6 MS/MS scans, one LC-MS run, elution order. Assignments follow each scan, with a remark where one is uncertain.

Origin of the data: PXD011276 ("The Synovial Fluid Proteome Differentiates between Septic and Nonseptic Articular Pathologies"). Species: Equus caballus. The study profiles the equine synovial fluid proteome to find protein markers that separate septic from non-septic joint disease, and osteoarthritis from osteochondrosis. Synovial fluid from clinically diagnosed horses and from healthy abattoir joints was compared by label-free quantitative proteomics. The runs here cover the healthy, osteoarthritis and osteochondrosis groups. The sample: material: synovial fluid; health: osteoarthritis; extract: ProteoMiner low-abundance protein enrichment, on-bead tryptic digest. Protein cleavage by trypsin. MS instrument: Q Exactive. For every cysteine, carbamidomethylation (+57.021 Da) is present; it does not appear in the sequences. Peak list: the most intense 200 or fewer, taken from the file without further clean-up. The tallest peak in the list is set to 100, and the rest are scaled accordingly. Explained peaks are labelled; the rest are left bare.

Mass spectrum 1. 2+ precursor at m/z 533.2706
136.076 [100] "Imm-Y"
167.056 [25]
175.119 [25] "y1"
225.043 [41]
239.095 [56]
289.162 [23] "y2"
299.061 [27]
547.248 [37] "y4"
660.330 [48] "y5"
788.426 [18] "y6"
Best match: YNKIEENR
Estimated confidence: very strong, 99%
PTMs: none
Neutral mass: 1064.527 Da
Order taken from the database: Y1-N2

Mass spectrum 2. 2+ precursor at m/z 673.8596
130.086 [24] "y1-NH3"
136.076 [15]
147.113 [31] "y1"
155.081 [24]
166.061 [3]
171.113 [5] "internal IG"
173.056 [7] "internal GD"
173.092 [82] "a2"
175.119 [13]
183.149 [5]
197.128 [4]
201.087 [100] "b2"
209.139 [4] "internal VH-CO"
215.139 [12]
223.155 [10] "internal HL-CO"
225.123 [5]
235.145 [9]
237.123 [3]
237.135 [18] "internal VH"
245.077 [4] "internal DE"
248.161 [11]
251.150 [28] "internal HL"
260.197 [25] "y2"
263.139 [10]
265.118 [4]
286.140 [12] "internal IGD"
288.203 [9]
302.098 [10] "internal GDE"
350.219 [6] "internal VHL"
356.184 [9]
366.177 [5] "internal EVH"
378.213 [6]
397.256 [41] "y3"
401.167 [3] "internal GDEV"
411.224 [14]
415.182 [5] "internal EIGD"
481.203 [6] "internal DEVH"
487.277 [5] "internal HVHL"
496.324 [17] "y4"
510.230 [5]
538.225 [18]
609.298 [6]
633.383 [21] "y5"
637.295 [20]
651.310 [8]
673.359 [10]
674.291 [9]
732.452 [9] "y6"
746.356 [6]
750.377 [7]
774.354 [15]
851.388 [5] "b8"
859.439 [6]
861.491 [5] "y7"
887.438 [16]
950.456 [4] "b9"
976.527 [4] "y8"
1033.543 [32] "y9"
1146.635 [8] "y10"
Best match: AEIGDEVHVHLK
Estimated confidence: very strong, 99%
PTMs: none
Neutral mass: 1345.705 Da
Order taken from the database: A1-E2

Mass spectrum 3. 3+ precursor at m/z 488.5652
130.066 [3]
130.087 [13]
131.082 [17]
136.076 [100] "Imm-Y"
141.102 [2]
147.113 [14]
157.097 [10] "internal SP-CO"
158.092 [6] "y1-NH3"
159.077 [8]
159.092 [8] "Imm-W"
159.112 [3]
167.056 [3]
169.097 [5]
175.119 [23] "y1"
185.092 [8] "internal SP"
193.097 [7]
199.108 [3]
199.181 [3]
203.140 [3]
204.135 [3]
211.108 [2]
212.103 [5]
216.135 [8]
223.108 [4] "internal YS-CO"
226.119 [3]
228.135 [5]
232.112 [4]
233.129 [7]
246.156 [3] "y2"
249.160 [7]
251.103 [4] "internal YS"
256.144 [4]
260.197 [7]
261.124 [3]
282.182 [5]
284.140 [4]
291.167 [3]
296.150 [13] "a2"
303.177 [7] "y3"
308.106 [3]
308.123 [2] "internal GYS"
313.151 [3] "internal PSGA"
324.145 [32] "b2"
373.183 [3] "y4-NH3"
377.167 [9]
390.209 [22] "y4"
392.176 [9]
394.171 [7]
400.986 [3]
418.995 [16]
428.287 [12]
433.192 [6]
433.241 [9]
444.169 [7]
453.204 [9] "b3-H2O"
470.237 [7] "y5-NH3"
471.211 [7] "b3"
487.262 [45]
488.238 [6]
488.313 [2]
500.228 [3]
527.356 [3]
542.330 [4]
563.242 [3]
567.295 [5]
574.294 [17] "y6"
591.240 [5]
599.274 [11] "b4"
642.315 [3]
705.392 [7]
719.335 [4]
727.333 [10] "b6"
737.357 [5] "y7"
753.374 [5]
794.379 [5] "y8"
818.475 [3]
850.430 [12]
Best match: HWFQAGYSPSGAR
Estimated confidence: very strong, 99%
PTMs: none
Neutral mass: 1462.674 Da
Order taken from the database: H1-W2, S8-P9

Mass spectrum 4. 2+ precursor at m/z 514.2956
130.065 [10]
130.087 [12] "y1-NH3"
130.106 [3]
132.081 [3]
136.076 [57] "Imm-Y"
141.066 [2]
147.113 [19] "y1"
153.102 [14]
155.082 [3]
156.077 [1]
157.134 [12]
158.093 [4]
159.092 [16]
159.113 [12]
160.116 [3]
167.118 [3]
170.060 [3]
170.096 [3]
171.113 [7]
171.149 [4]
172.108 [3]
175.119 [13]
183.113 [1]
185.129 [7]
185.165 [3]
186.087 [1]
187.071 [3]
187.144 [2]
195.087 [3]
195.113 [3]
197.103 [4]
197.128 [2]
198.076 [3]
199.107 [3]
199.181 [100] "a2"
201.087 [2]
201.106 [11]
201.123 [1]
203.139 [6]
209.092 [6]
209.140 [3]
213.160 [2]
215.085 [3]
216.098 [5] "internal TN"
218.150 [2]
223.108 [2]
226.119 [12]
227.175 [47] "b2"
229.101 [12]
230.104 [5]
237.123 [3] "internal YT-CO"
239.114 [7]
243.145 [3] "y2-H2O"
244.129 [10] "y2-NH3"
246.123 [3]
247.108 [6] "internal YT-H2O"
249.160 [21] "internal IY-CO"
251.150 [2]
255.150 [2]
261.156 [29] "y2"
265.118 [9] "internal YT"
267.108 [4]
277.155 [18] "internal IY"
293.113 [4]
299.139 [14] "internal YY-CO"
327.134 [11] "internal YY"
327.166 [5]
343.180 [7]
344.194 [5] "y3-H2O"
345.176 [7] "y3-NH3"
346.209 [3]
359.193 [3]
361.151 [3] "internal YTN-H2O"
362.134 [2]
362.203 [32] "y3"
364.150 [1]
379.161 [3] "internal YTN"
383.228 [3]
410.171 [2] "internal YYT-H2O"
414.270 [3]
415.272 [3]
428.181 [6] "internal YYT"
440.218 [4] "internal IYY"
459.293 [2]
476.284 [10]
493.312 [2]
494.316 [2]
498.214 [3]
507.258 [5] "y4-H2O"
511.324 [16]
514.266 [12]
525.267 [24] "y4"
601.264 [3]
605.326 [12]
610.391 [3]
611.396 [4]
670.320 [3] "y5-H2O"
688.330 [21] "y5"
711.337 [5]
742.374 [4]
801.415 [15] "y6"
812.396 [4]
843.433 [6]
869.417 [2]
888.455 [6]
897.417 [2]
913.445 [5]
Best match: LLIYYTNK
Estimated confidence: very strong, 99%
PTMs: none
Neutral mass: 1026.577 Da
Order taken from the database: none
Probably co-isolated: SVPMVPPGIK [z=2] - y4 414.270, y5 511.324, b5 514.266, y6 610.391

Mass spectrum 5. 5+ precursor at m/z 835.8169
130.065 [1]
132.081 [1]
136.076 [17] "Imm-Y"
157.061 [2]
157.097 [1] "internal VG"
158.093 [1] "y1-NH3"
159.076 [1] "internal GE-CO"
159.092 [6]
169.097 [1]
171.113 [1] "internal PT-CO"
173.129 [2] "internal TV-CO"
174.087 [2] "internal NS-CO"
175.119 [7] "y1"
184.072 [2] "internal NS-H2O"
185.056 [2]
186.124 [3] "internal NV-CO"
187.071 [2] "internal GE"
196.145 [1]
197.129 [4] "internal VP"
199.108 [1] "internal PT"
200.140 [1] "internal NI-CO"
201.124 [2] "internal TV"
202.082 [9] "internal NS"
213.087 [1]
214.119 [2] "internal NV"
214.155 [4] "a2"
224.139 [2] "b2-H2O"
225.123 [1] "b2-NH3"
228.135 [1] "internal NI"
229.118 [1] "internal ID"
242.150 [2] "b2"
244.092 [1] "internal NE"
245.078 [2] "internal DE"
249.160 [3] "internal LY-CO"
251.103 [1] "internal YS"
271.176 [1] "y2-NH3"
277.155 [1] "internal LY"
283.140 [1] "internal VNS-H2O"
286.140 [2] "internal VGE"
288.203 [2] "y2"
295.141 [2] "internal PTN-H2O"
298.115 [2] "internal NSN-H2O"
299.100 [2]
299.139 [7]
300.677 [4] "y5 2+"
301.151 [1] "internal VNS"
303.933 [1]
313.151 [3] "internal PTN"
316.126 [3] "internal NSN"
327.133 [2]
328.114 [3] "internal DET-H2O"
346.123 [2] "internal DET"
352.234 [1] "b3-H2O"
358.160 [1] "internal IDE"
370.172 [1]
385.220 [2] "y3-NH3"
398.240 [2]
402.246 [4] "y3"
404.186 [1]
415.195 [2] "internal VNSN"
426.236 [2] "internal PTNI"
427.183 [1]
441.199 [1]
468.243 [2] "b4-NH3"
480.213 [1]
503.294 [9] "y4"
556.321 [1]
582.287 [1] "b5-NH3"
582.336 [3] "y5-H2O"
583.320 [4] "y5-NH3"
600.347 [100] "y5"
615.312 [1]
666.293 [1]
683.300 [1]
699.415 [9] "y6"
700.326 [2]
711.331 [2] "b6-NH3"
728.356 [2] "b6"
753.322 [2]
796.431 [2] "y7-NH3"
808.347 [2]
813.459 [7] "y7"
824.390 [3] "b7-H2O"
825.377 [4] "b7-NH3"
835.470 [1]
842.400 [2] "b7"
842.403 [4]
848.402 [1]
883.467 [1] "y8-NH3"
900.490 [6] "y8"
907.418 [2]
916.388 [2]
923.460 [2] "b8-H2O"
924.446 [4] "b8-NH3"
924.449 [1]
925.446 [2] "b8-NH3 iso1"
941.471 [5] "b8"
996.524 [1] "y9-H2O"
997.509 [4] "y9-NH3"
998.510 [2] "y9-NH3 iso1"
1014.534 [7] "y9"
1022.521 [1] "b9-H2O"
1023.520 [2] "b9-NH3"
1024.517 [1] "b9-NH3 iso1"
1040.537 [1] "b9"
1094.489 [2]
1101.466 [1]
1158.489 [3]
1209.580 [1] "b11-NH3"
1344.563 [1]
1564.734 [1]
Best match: QLKDNENVVGEYSSELEKHQLYIDETVNSNVPTNIR
Estimated confidence: strong, 90%
PTMs: none
Neutral mass: 4174.048 Da
Order taken from the database: Q1-L2, K3-E6, G10-V27
Probably co-isolated: YYWGGQYSWDM[Oxidation]AK [z=2] - b2 327.133, y4 480.213, y5 666.293, y6 753.322, y7 916.388, y9 1101.466, y10 1158.489, y11 1344.563

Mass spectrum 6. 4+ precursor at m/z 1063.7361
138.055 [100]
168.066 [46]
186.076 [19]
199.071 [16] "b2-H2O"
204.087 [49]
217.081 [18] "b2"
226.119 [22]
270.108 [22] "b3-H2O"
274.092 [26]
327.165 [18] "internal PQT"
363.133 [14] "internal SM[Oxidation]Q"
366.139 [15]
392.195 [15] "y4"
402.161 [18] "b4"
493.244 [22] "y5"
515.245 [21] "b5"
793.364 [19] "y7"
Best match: DTANLFPQTTLTLSM[Oxidation]QPDTEGTFDVECLTTDHYTGGMK
Estimated confidence: weak, 60%
Neutral mass: 4250.915 Da